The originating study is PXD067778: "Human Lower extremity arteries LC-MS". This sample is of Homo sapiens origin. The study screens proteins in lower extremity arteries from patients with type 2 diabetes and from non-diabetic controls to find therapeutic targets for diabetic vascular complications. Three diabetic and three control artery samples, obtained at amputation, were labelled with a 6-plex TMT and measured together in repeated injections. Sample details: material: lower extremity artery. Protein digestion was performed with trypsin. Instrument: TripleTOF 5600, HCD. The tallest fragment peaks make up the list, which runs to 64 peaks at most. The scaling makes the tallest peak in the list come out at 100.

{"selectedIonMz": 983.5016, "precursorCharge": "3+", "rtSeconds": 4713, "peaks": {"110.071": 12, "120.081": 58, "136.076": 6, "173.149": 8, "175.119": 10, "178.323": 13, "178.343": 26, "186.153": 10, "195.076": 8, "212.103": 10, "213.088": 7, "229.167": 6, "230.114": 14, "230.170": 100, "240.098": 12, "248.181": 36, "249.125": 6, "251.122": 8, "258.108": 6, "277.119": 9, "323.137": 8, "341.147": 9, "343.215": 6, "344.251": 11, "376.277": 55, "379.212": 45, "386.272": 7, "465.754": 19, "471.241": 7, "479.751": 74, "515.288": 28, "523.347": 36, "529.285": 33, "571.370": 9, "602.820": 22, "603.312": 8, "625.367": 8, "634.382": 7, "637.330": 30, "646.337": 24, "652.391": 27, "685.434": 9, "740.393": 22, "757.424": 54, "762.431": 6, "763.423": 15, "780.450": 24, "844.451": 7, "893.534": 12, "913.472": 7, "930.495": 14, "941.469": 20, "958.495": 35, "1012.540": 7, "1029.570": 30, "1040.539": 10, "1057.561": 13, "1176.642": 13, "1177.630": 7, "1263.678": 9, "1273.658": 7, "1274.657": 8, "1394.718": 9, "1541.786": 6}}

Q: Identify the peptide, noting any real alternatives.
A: (tmt)-RAGGAN(deam)SNVFSMFEQTQIQEFK(tmt)
Est. probability: 0.98

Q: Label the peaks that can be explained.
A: 120.081 (imm. F) | 212.103 (int QT-H2O) | 230.114 (int QT) | 230.170 (tag ion) | 240.098 (int EQ-H2O) | 249.125 (int FE-CO) | 258.108 (int EQ) | 277.119 (int FE) | 376.277 (y1) | 379.212 (b6^2) | 386.272 (b1) | 471.241 (b8-NH3^2) | 479.751 (b8^2) | 523.347 (y2) | 529.285 (b9^2) | 602.820 (b10^2) | 625.367 (b5-NH3) | 634.382 (y3-H2O) | 637.330 (b11-H2O^2) | 646.337 (b11^2) | 652.391 (y3) | 740.393 (b6-NH3) | 757.424 (b6) | 762.431 (y4-H2O) | 763.423 (y4-NH3) | 780.450 (y4) | 844.451 (b7) | 893.534 (y5) | 930.495 (a8) | 941.469 (b8-NH3) | 958.495 (b8) | 1029.570 (a9) | 1040.539 (b9-NH3) | 1057.561 (b9) | 1273.658 (b11-H2O) | 1274.657 (b11-H2O+i)

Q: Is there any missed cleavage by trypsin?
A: 1 altogether: after R1.